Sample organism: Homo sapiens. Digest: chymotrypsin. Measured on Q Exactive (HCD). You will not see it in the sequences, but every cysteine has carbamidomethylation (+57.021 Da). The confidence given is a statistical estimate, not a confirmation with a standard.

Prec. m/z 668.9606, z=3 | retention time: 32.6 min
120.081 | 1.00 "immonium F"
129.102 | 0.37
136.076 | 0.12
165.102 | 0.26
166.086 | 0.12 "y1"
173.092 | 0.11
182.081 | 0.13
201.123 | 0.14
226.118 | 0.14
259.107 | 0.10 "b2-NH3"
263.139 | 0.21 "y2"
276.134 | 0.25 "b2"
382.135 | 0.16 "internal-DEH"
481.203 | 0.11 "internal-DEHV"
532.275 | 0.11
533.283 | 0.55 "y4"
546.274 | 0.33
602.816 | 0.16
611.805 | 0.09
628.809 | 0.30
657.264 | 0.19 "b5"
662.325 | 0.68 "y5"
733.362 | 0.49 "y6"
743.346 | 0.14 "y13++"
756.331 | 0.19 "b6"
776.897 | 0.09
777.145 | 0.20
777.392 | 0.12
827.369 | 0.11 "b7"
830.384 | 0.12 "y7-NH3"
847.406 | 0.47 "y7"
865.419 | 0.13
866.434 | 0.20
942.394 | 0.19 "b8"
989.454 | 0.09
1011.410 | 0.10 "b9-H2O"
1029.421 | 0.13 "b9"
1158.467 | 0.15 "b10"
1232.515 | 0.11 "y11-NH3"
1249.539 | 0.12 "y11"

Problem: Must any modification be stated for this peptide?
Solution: No, none to report.

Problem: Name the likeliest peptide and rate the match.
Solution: {"FQDEHVADSENAENRPF": "99%"}

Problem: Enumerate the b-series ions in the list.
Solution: b2, b5, b6, b7, b8, b9 and b10.